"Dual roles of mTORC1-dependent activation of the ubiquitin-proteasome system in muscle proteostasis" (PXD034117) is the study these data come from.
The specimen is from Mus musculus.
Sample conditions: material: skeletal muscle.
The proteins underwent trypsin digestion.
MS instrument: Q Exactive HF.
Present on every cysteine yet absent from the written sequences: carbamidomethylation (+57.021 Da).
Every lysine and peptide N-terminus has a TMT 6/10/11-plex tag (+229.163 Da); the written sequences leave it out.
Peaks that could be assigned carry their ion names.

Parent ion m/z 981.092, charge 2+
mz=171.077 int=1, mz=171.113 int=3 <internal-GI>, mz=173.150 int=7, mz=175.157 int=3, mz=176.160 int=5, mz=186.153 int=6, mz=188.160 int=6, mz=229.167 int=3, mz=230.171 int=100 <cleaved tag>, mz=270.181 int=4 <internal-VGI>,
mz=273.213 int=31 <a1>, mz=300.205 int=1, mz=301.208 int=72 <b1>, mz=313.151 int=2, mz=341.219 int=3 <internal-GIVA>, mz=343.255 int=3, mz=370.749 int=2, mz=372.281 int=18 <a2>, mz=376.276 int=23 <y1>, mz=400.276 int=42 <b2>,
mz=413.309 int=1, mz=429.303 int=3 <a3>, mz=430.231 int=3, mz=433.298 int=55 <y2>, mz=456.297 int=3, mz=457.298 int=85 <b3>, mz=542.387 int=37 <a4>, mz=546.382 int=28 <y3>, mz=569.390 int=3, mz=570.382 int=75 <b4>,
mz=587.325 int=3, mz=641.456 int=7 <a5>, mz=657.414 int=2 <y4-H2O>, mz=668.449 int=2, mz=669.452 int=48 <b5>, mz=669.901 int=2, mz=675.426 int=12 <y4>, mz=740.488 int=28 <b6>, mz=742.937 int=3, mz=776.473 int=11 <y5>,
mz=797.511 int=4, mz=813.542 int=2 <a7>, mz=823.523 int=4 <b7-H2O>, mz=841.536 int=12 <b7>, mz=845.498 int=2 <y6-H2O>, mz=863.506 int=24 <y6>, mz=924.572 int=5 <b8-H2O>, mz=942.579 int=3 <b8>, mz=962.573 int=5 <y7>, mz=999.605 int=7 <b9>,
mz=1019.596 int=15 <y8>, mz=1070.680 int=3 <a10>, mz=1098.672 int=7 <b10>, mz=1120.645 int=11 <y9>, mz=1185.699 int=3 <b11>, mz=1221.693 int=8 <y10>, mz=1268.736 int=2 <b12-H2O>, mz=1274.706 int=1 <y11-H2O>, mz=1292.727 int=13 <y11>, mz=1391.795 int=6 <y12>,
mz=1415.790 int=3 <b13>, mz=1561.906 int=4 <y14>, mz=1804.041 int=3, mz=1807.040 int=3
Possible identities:
  AVGIVATTGVSTEIGK (firm)
Molecular formula: C81[13C]8H155N19[15N]2O27
Share of listed intensity explained: 92%
Bond coverage: 15 of 15
Protein: Sarcoplasmic/endoplasmic reticulum calcium ATPase 1 (Atp2a1, Q8R429)
Order not fixed by the main ion series: none